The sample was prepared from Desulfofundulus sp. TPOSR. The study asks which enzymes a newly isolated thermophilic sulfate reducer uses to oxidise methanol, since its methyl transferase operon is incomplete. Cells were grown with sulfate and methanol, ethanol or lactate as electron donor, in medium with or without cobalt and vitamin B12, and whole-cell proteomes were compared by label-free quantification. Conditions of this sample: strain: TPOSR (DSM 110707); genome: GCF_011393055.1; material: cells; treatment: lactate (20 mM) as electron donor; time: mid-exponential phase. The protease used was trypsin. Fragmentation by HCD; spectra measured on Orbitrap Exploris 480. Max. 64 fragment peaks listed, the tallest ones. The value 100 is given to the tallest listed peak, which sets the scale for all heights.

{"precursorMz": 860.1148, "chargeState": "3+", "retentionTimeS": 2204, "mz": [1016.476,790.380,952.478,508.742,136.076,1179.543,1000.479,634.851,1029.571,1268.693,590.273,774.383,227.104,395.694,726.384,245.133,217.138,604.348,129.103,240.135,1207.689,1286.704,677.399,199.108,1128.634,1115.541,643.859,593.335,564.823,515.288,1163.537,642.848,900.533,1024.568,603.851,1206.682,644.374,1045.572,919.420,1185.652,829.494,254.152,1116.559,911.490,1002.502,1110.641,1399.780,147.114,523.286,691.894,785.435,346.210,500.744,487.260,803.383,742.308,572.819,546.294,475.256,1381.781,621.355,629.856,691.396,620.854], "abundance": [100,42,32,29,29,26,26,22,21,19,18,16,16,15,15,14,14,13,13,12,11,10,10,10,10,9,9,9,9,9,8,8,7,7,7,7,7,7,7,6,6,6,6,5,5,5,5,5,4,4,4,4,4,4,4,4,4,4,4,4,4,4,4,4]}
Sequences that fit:
1. MLLEKTIAEVGTLYPEPM(ox)AEAQK (99%)
Mods: oxidation on M18
Formula: C114H188N26O37S2
Calculated mass: 2577.3070 Da
Error: +6.0 ppm
Share of listed intensity explained: 74%
Bond coverage: 16 of 22
Protein: Nicotinate-nucleotide--dimethylbenzimidazole phosphoribosyltransferase (cobT, A0A1M6EZJ1)
Residues: 1-23
Measured neutral mass: 2577.323 Da
Labelled peaks:
ion	m/z
y1-H2O	129.103
imm(Y)	136.076
y1	147.114
internal PE-CO	199.108
a2	217.138
internal PE	227.104
b2	245.133
y3	346.210
y7++	395.694
y4	475.256
b4	487.260
y9++	508.742
b9++	515.288
y5	546.294
b10++	564.823
y10++	590.273
b11++	593.335
b12-H2O++	634.851
b12++	643.859
b13-H2O++	691.396
b13-NH3++	691.894
y7-CH4SO	726.384
y7	790.380
b7	829.494
b8	900.533
y8	919.420
y9-CH4SO	952.478
y9	1016.476
b9	1029.571
b10-H2O	1110.641
y10-CH4SO	1115.541
b10	1128.634
y10	1179.543
b11	1185.652
b12-H2O	1268.693
b12	1286.704
b13-H2O	1381.781
b13	1399.780